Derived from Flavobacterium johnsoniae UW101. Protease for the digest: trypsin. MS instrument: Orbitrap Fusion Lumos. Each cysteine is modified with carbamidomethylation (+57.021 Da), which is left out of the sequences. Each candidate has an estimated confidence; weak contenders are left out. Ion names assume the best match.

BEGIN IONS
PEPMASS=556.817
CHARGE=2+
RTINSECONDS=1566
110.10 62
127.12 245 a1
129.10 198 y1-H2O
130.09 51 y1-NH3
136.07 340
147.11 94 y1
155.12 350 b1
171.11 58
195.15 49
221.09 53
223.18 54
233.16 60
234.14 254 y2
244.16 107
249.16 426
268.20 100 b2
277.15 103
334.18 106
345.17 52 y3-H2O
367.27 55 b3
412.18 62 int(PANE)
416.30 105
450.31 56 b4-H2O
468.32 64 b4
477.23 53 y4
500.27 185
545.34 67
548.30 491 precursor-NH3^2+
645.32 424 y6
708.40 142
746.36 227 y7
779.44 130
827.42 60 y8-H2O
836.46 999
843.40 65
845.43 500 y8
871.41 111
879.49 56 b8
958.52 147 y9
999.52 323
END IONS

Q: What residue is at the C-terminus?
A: Lysine (K)

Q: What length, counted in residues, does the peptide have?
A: 10 amino acid residues.

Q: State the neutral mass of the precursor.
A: By the relation M = (m/z − 1.00728) × 2, M is 1111.619 Da.

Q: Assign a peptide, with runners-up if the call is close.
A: [+26.0157]-KIVTPANESK
Estimated probability: 90%

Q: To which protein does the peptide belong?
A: Phospholipid/glycerol acyltransferase (Fjoh_0833, A5FLQ1), residues 292 to 301.

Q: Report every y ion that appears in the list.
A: y1, y2, y4, y6, y7, y8 and y9.